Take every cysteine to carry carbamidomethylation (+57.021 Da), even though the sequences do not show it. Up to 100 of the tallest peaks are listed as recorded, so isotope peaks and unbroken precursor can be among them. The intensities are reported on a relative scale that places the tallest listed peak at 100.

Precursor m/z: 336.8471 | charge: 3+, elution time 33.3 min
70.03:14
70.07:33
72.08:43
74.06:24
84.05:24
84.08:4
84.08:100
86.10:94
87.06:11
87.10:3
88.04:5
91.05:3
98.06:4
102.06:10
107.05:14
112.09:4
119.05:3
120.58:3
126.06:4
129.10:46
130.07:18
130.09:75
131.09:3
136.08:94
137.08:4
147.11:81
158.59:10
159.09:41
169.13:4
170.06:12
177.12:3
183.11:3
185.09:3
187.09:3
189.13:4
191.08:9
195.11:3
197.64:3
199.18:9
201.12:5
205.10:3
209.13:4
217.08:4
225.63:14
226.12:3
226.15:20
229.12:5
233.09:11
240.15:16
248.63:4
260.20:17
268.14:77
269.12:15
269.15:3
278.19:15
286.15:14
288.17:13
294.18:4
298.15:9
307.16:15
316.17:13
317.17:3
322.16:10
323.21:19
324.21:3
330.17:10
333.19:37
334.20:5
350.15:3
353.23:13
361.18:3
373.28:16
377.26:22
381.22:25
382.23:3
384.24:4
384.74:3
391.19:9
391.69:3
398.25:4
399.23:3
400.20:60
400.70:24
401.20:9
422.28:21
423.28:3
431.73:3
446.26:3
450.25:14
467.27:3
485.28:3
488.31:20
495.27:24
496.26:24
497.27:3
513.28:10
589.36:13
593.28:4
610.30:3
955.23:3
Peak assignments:
* 147.11 = y1
* 74.06 = y1^2+
* 333.19 = y2
* 496.26 = y3
* 248.63 = y3^2+
* 610.30 = y4
* 286.15 = b2
* 399.23 = b3
* 513.28 = b4
* 129.10 = y1-H2O
* 130.09 = y1-NH3
* 316.17 = y2-NH3
* 158.59 = y2-NH3^2+
* 593.28 = y4-NH3
* 431.73 = y6-NH3^2+
* 268.14 = b2-H2O
* 269.12 = b2-NH3
* 381.22 = b3-H2O
* 495.27 = b4-H2O
* 330.17 = b5-NH3^2+
* 102.06 = a1
* 485.28 = a4
* 322.16 = internal YW-CO
* 350.15 = internal YW
* 384.24 = internal RLN
* 84.05 = E-H2O immonium
* 84.08 = K-NH3 immonium
* 86.10 = L/I immonium
* 87.06 = N immonium
* 112.09 = R-NH3 immonium
* 136.08 = Y immonium
* 159.09 = W immonium
* 87.10 = L/I immonium iso1
* 131.09 = y1-NH3 iso1
* 137.08 = Y immonium iso1
* 317.17 = y2-NH3 iso1
* 334.20 = y2 iso1
* 382.23 = b3-H2O iso1
* 497.27 = y3 iso1
Best candidate: ERLNYWK
Reliability: 0.95
PTMs: none | Chemical formula: C47H69N13O12 | Calculated monoisotopic mass: 1007.5189 Da | Matched intensity: 59% | Bonds covered: 5 of 6 | Organism: Helicobacter pylori | Stretches of unproven order: E1-R2
Another precursor seems to contribute: KPPVTDLIK, charge 3, m/z 337.55; its peaks: b2 226.15, y2 260.20, b3 323.21, y3 373.28, b4 422.28, y4 488.31, y5 589.36

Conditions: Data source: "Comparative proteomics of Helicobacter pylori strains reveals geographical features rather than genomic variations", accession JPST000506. Conditions of this sample: organism: Helicobacter pylori. Digest: trypsin.